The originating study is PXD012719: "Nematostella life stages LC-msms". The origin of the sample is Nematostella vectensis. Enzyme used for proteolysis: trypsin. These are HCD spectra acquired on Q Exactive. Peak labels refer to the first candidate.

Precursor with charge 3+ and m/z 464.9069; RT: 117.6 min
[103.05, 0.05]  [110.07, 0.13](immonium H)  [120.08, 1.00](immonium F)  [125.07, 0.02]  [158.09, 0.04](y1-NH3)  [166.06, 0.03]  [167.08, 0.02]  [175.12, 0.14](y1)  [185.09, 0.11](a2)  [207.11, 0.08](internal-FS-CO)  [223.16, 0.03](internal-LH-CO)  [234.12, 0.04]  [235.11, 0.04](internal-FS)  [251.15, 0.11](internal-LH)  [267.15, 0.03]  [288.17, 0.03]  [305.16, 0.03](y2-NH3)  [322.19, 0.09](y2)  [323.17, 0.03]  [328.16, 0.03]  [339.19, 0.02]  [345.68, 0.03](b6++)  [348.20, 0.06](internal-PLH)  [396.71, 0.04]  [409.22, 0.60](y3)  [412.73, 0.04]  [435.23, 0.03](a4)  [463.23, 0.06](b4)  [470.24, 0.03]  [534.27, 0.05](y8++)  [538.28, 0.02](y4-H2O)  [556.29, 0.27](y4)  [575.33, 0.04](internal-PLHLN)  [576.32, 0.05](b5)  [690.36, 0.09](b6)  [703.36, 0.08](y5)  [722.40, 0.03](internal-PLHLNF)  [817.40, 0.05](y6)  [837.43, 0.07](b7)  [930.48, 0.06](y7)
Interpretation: DPLHLNFFSFR [99%]
Molecular formula: C67H93N17O16
Theoretical neutral mass: 1391.6986 Da
Intensity explained: 89%
Measured neutral mass: 1391.699 Da